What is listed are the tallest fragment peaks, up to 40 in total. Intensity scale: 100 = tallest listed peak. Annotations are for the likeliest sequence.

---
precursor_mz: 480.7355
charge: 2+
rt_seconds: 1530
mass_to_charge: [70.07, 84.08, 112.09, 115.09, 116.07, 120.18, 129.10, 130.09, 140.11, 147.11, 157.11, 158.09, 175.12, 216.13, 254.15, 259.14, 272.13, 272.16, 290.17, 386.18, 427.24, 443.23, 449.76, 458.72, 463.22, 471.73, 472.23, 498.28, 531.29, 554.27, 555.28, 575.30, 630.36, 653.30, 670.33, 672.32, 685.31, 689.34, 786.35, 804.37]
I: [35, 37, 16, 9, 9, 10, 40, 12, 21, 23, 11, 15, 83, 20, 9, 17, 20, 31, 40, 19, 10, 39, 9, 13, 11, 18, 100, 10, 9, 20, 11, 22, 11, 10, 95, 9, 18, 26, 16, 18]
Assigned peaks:
m/z 175.12: y1 +R
m/z 575.30: y5
m/z 689.34: y6 +N
m/z 804.37: y7 +D
m/z 272.13: b2 +RD
m/z 386.18: b3 +N
m/z 554.27: b5 +PA
m/z 685.31: b6 +M
m/z 786.35: b7 +T
m/z 157.11: y1-H2O
m/z 158.09: y1-NH3
m/z 259.14: y2-NH3
m/z 672.32: y6-NH3
m/z 471.73: prec-H2O^2+
m/z 472.23: prec-NH3^2+
m/z 70.07: immonium P
m/z 112.09: immonium R-NH3
Likeliest peptide: RDNPAMTR - 0.90
Molecular formula: C37H65N15O13S; Monoisotopic mass: 959.4607 Da; Backbone bonds with an ion: 6 of 7; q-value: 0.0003; Species: Homo sapiens; Precursor neutral mass: 959.456 Da; Order taken from the database: P4-A5

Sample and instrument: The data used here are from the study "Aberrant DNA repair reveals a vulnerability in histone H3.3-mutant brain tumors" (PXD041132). This sample is of Homo sapiens origin. Sample conditions: strain: U2OS; material: cells (histone gel bands from total extract). Peptides were produced with trypsin as the protease. The spectra come from Q Exactive HF, and fragmentation was by HCD.